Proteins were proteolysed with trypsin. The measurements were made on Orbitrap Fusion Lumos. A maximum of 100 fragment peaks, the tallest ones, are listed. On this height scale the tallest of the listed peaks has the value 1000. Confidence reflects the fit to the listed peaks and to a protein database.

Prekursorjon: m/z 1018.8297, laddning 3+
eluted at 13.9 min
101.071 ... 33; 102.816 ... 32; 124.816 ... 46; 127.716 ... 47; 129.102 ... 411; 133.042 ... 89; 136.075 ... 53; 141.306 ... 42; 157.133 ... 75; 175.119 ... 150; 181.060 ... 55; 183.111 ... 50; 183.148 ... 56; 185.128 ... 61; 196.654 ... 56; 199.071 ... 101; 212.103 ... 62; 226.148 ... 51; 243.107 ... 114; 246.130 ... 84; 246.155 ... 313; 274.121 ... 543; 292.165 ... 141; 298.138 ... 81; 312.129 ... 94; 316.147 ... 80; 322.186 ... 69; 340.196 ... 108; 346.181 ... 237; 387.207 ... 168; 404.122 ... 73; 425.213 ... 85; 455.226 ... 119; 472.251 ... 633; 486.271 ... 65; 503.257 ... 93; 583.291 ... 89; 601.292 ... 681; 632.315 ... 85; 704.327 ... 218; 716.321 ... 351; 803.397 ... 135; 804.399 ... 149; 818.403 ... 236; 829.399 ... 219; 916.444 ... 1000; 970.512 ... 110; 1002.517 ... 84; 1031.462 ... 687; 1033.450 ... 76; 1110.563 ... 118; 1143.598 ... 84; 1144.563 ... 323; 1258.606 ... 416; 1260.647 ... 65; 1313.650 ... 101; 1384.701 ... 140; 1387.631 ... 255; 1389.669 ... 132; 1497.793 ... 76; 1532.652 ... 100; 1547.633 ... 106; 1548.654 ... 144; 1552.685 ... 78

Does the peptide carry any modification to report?
Yes, it has carbamidomethylation on C14.

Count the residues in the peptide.
Length: 26 residues.

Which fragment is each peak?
{"175.12": "y1 +R", "246.16": "y2 +A", "472.25": "y4 +PE", "601.29": "y5 +E", "716.32": "y6 +D", "829.40": "y7 +L", "916.44": "y8 +S", "1031.46": "y9 +D", "1387.63": "y12 +ENL", "292.17": "b2 +KY", "503.26": "b4 +PN", "455.23": "y4-NH3", "157.13": "IA-CO internal", "185.13": "IA internal", "212.10": "PN internal", "274.12": "LC(+57.02) internal", "298.14": "PEA internal", "340.20": "PNK internal", "404.12": "C(+57.02)EN internal", "133.04": "C(cam) immonium", "136.08": "Y immonium"}

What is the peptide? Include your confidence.
KYPNKYESVIATLC(+57.02)ENLDSLDEPEAR
Est. probability: 99%

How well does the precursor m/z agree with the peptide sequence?
Calc. m/z 1018.8290, error +0.7 ppm.